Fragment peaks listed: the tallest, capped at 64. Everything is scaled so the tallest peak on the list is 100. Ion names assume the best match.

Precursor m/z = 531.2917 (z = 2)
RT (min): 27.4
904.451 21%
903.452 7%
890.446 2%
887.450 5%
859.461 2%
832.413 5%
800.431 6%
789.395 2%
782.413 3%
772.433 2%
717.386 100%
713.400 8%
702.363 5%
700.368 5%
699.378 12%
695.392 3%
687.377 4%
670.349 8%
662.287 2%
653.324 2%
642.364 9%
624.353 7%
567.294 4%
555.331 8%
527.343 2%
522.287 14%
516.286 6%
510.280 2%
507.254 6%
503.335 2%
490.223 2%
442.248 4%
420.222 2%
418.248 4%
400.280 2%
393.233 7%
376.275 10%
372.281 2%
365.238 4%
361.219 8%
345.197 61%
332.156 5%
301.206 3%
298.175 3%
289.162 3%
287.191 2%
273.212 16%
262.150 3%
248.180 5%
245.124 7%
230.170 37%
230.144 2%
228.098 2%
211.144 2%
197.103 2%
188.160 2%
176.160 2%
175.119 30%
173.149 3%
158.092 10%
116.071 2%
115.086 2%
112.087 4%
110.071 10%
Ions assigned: 175.119 [y1] | 262.150 [y2] | 420.222 [y4] | 507.254 [y5] | 717.386 [y7] | 345.197 [b1] | 442.248 [b2] | 555.331 [b3] | 642.364 [b4] | 713.400 [b5] | 800.431 [b6] | 158.092 [y1-NH3] | 245.124 [y2-NH3] | 332.156 [y3-NH3] | 490.223 [y5-NH3] | 699.378 [y7-H2O] | 624.353 [b4-H2O] | 695.392 [b5-H2O] | 782.413 [b6-H2O] | 527.343 [a3] | 772.433 [a6] | 522.287 [precursor-H2O++] | 211.144 [int. PL] | 298.175 [int. PLS] | 112.087 [R-NH3 immonium] | 230.170 [whole tag]
Leading candidate: [+229.1629]-DPLSASSR, 0.99
Modified residues: a TMT 6/10/11-plex tag on the N-terminus; Molecular formula: C41[13C]4H77N12[15N]O16; Monoisotopic mass: 1060.5716 Da; Mass error: -2.6 ppm; Cleavages seen: 7 of 7; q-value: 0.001; Precursor neutral mass: 1060.569 Da; Order not fixed by the main ion series: none

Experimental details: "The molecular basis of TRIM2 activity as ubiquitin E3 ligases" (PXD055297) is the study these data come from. Organisms in this study: Homo sapiens and Mus musculus. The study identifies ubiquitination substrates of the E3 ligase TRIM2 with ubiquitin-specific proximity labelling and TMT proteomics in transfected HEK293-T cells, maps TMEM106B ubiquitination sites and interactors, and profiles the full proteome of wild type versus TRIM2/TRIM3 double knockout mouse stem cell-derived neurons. Sample conditions: method: TMT isobaric labelling, high pH reversed-phase fractionation, nanoLC-MS/MS DDA; fraction: fraction 7. Peptides were produced with trypsin as the protease. Ions fragmented via HCD.